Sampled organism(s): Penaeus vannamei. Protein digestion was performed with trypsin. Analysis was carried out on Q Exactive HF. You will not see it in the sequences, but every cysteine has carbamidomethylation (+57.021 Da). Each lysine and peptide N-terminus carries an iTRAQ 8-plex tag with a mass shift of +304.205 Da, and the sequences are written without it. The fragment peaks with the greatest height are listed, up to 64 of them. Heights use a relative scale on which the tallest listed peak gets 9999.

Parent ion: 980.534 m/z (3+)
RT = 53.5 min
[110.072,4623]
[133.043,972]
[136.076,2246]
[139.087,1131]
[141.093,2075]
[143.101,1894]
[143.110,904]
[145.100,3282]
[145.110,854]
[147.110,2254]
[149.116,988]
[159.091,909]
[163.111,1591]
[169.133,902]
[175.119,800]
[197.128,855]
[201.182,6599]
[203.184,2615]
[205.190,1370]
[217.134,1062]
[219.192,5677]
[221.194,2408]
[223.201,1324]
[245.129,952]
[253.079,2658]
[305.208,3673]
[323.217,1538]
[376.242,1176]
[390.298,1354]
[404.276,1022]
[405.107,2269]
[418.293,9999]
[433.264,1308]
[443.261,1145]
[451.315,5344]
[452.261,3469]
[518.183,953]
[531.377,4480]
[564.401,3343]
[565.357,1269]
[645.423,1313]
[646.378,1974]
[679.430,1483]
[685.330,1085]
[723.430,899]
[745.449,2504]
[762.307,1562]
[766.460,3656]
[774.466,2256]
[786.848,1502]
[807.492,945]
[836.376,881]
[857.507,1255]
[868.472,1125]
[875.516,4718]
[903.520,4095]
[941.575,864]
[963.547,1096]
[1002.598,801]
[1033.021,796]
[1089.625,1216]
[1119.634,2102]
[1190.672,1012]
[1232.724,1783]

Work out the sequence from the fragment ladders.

The precursor ion at m/z 980.534 carries charge 3+, so its neutral mass is 2938.580 Da.

For the y series, read from the C-terminus and start from water plus a proton (19.018):
y1 451.315: +432.297 = K(+304.21)
y2 564.401: +113.086 = L/I
y3 679.430: +115.029 = D
y4 766.460: +87.030 = S
y5 903.520: +137.060 = H
y6 1002.598: +99.078 = V
y7 1089.625: +87.027 = S
y8 1190.672: +101.047 = T
Step from the final y ion to the whole peptide (MH+): 1748.92 = a stretch that the mass alone does not identify

From the N-terminus, the b series, with one proton (1.007) as its origin:
b1 418.293: +417.286 = L/I with the terminal +304.21
b2 531.377: +113.084 = L/I
b3 645.423: +114.046 = N
b4 774.466: +129.043 = E
b5 875.516: +101.050 = T
b7 1119.634: +244.118 = a gap (could be F + P, or L/I + M, in either order)
b8 1232.724: +113.090 = L/I

Between the cleavages of b 1232.724 and y 1190.672, by the precursor mass: 517.20 = a stretch that the mass alone does not identify

Putting the steps together: LLNET[244.118 Da]L[517.20 Da]TSVHSDLK. This is not a full sequence. Read L as L or I.

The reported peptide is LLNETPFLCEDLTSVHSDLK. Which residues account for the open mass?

244.118: PF, 244.121 by calculation
517.20: C[+57.0215]EDL, 517.184 by calculation
Calculated mass 2938.557 Da; observed 2938.580 Da.

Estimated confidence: 0.90
Ions assigned: 110.07 [immonium H], 133.04 [immonium C(cam)], 217.13 [int. PF-CO], 245.13 [int. PF], 390.30 [a1], 405.11 [int. CED], 418.29 [b1], 443.26 [y5-H2O²⁺], 451.32 [y1], 452.26 [y5²⁺], 531.38 [b2], 564.40 [y2], 645.42 [b3], 679.43 [y3], 766.46 [y4], 774.47 [b4], 857.51 [b5-H2O], 875.52 [b5], 903.52 [y5], 1002.60 [y6], 1033.02 [y15²⁺], 1089.63 [y7], 1119.63 [b7], 1190.67 [y8], 1232.72 [b8]